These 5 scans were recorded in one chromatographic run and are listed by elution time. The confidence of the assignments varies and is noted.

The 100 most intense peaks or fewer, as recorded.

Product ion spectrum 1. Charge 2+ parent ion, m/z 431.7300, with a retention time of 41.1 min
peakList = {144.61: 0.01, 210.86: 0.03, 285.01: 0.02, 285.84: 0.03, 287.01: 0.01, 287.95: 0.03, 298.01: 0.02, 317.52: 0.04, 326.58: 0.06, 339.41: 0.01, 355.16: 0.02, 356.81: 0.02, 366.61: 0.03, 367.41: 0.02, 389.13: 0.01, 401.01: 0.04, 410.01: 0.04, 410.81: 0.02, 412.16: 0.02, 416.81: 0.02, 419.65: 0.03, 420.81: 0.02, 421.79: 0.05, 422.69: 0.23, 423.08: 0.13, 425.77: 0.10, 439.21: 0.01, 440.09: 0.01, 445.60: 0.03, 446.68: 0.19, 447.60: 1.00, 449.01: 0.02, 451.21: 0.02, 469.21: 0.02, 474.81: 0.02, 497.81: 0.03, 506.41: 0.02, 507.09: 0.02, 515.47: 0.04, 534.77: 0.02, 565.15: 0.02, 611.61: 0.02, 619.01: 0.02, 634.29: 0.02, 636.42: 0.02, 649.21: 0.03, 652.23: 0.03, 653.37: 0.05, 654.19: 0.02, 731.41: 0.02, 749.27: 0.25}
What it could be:
- LPSGGYIR	favoured, 80%
- none of these	outside chance, 20%
Peak assignments: 749.27 = y7 | 422.69 = precursor-18^2 | 326.58 = y6^2 | 652.23 = y6 | 210.86 = b2 | 287.95 = y2 | 565.15 = y5 | 412.16 = b5

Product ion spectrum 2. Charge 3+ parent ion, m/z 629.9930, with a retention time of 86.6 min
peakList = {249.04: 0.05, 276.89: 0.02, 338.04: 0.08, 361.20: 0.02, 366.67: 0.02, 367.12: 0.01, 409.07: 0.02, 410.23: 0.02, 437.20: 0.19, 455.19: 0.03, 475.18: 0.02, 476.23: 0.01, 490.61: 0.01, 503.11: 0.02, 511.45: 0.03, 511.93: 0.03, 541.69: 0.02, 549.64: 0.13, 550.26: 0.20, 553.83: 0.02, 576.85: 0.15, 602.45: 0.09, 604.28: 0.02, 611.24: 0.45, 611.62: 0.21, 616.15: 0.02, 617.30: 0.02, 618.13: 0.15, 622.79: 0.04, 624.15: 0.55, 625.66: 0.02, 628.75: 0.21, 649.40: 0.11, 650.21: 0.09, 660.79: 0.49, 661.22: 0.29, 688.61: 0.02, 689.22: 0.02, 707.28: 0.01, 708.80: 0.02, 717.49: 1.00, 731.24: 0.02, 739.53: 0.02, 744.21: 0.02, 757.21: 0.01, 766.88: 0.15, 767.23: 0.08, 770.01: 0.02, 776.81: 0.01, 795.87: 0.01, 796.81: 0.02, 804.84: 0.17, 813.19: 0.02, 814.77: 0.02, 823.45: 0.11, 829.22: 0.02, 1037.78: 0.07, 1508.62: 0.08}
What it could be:
- EIIVLVDTDASKENVSR	secure, 99%
PTMs: none
Precursor error: -20.0 ppm
Organism: Desulfobacula toluolica
Order taken from the database: E1-I2, D7-E13, N14-R17
Peak assignments: 717.49 = y13^2 | 624.15 = precursor-18^3 | 660.79 = y12^2 | 611.24 = y11^2 | 550.26 = b5-18 | 804.84 = b15-18^2 | 766.88 = y14^2 | 549.64 = y15^3 | 823.45 = y15^2 | 649.40 = b6-18 | 602.45 = y11-18^2 | 338.04 = b3-18 | 455.19 = b4 | 511.93 = y14^3 | 475.18 = y4

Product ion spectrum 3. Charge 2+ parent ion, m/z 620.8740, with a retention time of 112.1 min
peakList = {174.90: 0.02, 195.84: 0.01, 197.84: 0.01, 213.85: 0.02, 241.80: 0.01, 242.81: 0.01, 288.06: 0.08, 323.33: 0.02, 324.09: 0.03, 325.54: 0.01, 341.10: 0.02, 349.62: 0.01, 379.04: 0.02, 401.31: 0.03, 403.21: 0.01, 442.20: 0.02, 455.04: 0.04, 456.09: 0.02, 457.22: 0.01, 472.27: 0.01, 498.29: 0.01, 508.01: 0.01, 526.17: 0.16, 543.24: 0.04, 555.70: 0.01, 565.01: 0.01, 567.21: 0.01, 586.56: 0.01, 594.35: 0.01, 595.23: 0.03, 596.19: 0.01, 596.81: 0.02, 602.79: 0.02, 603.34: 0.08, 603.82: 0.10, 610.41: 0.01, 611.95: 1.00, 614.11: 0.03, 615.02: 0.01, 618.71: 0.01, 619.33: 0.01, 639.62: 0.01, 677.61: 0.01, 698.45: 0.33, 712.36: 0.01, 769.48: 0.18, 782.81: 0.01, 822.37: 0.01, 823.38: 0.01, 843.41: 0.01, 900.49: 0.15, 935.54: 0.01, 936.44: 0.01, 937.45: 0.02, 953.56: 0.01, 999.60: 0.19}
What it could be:
- QIVMASPLIIR	probable, 95%
PTMs: none
Precursor error: -3.1 ppm
Organism: Desulfobacula toluolica
Order taken from the database: Q1-I2, S6-L8, I10-R11
Peak assignments: 611.95 = precursor-18^2 | 698.45 = y6 | 999.60 = y9 | 769.48 = y7 | 526.17 = b5-17 | 900.49 = y8 | 288.06 = y2 | 543.24 = b5 | 324.09 = b3-17 | 401.31 = y3 | 341.10 = b3

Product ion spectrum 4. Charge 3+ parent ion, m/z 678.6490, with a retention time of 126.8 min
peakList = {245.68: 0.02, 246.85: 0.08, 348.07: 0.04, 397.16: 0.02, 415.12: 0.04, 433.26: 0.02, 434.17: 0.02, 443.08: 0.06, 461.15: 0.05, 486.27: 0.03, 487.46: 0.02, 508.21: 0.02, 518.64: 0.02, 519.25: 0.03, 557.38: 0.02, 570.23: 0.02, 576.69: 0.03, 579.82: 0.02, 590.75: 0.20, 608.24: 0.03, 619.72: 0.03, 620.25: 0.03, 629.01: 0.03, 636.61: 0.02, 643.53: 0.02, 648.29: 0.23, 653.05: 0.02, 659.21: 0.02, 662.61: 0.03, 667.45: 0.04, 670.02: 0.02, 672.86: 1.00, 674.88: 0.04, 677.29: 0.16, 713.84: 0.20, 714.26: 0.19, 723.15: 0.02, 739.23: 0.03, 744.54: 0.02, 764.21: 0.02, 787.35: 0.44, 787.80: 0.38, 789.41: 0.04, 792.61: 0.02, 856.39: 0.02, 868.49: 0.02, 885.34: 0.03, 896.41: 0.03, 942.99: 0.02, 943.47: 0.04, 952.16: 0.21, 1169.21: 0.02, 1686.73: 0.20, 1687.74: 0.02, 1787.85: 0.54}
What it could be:
- MDTLFMGSDGIKDDTFIK	secure, 99%
PTMs: none
Precursor error: -11.5 ppm
Organism: Desulfobacula toluolica
Order taken from the database: S8-I11, K12-K18
Peak assignments: 672.86 = precursor-18^3 | 1787.85 = y16 | 787.35 = y14^2 | 648.29 = y12^2 | 952.16 = y17^2 | 713.84 = y13^2 | 1686.73 = y15 | 590.75 = y16-18^3 | 443.08 = b4-18 | 461.15 = b4 | 348.07 = b3 | 608.24 = b5 | 620.25 = y11^2 | 739.23 = b6 | 885.34 = y16-18^2 | 942.99 = y17-18^2 | 434.17 = y7^2 | 1687.74 = y15 iso1

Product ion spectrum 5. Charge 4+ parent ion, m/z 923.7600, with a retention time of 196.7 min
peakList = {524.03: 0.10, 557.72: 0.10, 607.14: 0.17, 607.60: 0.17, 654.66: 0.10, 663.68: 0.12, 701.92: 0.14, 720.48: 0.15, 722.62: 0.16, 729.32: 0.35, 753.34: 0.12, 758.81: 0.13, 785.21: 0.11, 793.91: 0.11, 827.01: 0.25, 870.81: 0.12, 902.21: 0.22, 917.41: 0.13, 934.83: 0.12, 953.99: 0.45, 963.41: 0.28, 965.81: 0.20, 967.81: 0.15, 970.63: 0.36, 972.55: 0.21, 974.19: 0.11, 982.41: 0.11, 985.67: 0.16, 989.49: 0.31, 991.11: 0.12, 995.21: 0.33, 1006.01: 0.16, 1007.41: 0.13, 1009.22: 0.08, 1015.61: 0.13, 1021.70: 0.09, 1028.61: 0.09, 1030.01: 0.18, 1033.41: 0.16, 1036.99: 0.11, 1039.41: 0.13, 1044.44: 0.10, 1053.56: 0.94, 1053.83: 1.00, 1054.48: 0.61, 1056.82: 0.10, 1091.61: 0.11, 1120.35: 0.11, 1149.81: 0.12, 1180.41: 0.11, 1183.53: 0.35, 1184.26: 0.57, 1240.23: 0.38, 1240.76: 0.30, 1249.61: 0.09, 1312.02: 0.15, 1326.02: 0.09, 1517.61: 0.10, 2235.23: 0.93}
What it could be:
- TVKENASELAAVIMEPFLGAGGVVLPKPGYLEHVR	probable, 90%
PTMs: none
Precursor error: +8.2 ppm
Organism: Desulfobacula toluolica
Order taken from the database: T1-A11, P16-A20, G21-L25, P26-K27, P28-R35
Peak assignments: 1053.83 = y20^2 | 2235.23 = y21 | 1240.23 = y23^2 | 970.63 = y8 | 1183.53 = y22^2 | 729.32 = b14^2 | 972.55 = b9 or b18^2 | 607.60 = b12^2 | 1015.61 = a10 | 793.91 = b15^2 | 1036.99 = b20^2 | 557.72 = b11^2 | 1249.61 = b25^2

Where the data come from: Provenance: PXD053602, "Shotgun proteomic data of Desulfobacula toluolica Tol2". The analysed material came from Desulfobacula toluolica Tol2. The study compares proteomes of the sulfate-reducing bacterium Desulfobacula toluolica Tol2 grown on different organic substrates, as part of a comparative proteogenomic analysis of six Desulfobacteraceae members. Soluble proteins were analysed by gel-free shotgun proteomics for each substrate condition. Recorded for this sample: strain: Tol2; material: cells. Cleaved with trypsin. Measured on Bruker Daltonics amaZon series. Fragment m/z values are accurate only to about 0.5.